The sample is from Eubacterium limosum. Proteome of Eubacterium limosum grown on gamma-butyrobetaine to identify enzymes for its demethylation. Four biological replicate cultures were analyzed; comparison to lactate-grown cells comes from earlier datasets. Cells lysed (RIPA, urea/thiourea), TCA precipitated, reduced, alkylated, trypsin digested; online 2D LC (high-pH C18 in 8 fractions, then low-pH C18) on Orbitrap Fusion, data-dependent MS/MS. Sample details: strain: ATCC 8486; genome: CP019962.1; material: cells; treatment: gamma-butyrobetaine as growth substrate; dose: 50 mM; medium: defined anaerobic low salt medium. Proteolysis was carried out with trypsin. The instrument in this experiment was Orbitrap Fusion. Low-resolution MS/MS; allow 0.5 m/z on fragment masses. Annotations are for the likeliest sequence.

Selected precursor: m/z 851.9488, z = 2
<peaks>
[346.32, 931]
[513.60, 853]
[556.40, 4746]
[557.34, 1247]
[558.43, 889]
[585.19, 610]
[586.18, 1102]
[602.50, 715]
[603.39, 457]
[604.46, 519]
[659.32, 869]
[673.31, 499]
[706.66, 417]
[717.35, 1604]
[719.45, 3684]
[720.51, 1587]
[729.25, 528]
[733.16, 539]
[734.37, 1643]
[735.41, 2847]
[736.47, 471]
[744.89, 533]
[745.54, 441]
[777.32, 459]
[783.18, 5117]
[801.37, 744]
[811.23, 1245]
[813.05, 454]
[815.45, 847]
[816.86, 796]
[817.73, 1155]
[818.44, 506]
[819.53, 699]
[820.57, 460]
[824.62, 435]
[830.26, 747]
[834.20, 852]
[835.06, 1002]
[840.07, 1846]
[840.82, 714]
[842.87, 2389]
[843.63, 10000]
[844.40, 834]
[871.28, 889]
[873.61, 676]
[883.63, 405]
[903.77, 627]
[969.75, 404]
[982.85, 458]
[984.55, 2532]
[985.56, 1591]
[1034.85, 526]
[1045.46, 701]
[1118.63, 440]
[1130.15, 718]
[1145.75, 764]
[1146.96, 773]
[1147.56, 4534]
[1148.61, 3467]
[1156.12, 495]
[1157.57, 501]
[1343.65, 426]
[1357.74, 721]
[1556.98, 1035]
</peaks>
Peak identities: none
Match: no peptide assigned